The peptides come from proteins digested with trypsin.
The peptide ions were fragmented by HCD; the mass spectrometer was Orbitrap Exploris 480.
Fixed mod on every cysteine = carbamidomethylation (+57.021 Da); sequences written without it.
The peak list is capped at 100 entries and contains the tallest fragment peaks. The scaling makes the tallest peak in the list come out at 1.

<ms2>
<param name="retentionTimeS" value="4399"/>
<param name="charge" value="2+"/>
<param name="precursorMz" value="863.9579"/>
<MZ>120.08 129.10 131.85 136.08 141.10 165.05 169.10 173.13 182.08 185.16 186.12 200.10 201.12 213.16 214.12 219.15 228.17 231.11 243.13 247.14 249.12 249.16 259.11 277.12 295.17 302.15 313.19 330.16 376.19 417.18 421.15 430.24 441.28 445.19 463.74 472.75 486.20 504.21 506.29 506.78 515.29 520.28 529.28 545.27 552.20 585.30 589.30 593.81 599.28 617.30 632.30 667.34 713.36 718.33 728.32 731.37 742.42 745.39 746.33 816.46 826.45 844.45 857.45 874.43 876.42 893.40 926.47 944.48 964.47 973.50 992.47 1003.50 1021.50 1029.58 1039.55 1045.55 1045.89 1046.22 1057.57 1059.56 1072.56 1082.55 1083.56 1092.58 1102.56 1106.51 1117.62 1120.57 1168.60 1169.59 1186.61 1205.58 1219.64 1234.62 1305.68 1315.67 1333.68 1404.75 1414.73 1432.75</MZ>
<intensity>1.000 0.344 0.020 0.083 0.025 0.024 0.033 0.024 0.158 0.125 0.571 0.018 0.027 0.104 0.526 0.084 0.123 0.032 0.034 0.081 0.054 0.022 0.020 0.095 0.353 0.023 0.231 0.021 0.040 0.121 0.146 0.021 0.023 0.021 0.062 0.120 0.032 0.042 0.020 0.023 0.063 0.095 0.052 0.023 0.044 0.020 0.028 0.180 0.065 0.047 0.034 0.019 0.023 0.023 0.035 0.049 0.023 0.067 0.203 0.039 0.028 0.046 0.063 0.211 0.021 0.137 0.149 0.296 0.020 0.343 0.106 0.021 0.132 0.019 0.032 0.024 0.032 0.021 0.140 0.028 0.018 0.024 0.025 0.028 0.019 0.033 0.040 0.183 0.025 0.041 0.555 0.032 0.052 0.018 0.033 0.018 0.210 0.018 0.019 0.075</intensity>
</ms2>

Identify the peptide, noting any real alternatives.
NVVKPGFDSIEFVLY
Posterior probability: 99%

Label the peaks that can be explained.
  120.08 imm F
  136.08 imm Y
  173.13 internal SI-CO
  182.08 y1
  185.16 internal VL-CO
  186.12 a2
  201.12 internal SI
  213.16 internal VL
  214.12 b2
  219.15 internal FV-CO
  228.17 internal VK
  243.13 internal IE
  247.14 internal FV
  249.12 internal EF-CO
  259.11 internal EF-H2O
  277.12 internal EF
  295.17 y2
  302.15 internal PGF
  313.19 b3
  330.16 internal SIE
  376.19 internal EFV
  417.18 internal PGFD
  430.24 internal KPGF
  441.28 b4
  445.19 internal DSIE
  463.74 b9-H2O++
  472.75 b9++
  504.21 internal PGFDS
  520.28 b10-H2O++
  529.28 b10++
  593.81 b11++
  617.30 internal PGFDSI
  667.34 b12++
  742.42 b7
  857.45 b8
  926.47 b9-H2O
  944.48 b9
  1029.58 a10
  1039.55 b10-H2O
  1057.57 b10
  1168.60 b11-H2O
  1169.59 b11-NH3
  1186.61 b11
  1305.68 a12
  1315.67 b12-H2O
  1333.68 b12
  1404.75 a13
  1414.73 y12
  1432.75 b13

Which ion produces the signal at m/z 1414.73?
m/z 1414.73: y12, the last 12 residues (KPGFDSIEFVLY), charge 1+.

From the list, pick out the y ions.
y1, y2 and y12.

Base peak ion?
For m/z 120.08, the assignment is imm F: the immonium ion of phenylalanine.

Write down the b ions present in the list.
b2, b3, b4, b7, b8, b9, b10, b11, b12 and b13.